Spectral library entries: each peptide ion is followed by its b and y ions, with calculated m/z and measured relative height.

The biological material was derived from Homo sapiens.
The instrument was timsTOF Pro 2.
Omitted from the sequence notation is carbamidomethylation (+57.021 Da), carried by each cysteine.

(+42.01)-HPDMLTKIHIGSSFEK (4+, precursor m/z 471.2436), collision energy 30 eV
BEGIN PEAKS
1115.567 (53) [b9]
654.309 (48) [y6]
643.340 (100) [b11^2]
623.843 (73) [y11^2]
597.288 (34) [y5]
433.215 (44) [b7^2]
END PEAKS

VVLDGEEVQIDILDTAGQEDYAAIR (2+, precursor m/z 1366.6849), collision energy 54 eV
BEGIN PEAKS
1423.768 (41) [b13]
1422.686 (60) [y13]
1309.602 (81) [y12]
1197.600 (73) [b11]
1093.527 (88) [y10]
1082.573 (52) [b10]
969.489 (88) [b9]
841.430 (100) [b8]
837.410 (77) [y7]
708.367 (74) [y6]
613.319 (73) [b6]
END PEAKS

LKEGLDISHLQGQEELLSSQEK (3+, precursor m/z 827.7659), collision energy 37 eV
BEGIN PEAKS
1375.670 (31) [y12]
1247.611 (41) [y11]
1234.679 (21) [b11]
1190.590 (5) [y10]
1184.603 (48) [y21^2]
1168.092 (52) [b21^2]
1120.556 (89) [y20^2]
1106.620 (11) [b10]
1103.571 (18) [b20^2]
1062.531 (33) [y9]
1056.034 (52) [y19^2]
1039.542 (54) [b19^2]
1027.524 (36) [y18^2]
996.026 (50) [b18^2]
993.536 (5) [b9]
970.982 (43) [y17^2]
952.510 (58) [b17^2]
933.489 (30) [y8]
913.468 (38) [y16^2]
895.968 (65) [b16^2]
856.926 (45) [y15^2]
856.477 (32) [b8]
839.426 (69) [b15^2]
813.410 (45) [y14^2]
804.446 (31) [y7]
774.904 (62) [b14^2]
769.445 (46) [b7]
744.881 (57) [y13^2]
710.383 (49) [b13^2]
691.362 (56) [y6]
688.339 (53) [y12^2]
656.361 (77) [b6]
646.354 (76) [b12^2]
624.309 (68) [y11^2]
617.843 (65) [b11^2]
578.278 (49) [y5]
553.814 (100) [b10^2]
541.334 (5) [b5]
497.272 (54) [b9^2]
491.246 (38) [y4]
428.250 (41) [b4]
404.214 (30) [y3]
371.229 (81) [b3]
276.155 (67) [y2]
242.186 (90) [b2]
END PEAKS

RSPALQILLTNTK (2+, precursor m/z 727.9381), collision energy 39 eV
BEGIN PEAKS
1207.716 (100) [b11]
992.625 (45) [b9]
879.541 (23) [b8]
766.457 (77) [b7]
689.419 (49) [y6]
576.335 (84) [y5]
END PEAKS

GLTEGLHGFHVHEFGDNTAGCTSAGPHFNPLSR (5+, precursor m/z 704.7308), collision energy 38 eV
BEGIN PEAKS
1414.686 (3) [b13]
1304.591 (5) [y24^2]
1285.644 (6) [b12]
1283.649 (7) [y12]
1182.601 (7) [y11]
1148.585 (3) [b11]
1095.569 (14) [y10]
1053.477 (9) [y20^2]
1049.516 (12) [b10]
1038.980 (11) [b20^2]
1024.532 (31) [y9]
1010.469 (12) [b19^2]
979.942 (10) [y19^2]
974.950 (6) [b18^2]
967.511 (10) [y8]
924.427 (38) [b17^2]
912.457 (8) [b9]
893.918 (10) [y17^2]
870.458 (7) [y7]
867.405 (32) [b16^2]
836.897 (10) [y16^2]
809.892 (16) [b15^2]
786.373 (42) [y15^2]
781.381 (9) [b14^2]
765.389 (7) [b8]
750.854 (100) [y14^2]
733.399 (39) [y6]
722.344 (23) [y13^2]
708.367 (14) [b7]
707.847 (22) [b13^2]
643.325 (8) [b12^2]
642.328 (77) [y12^2]
591.804 (53) [y11^2]
586.331 (8) [y5]
574.796 (7) [b11^2]
571.309 (3) [b6]
548.288 (12) [y10^2]
525.262 (9) [b10^2]
512.770 (38) [y9^2]
484.259 (16) [y8^2]
472.288 (47) [y4]
458.225 (13) [b5]
435.733 (21) [y7^2]
401.203 (6) [b4]
383.198 (10) [b8^2]
375.235 (8) [y3]
272.160 (7) [b3]
END PEAKS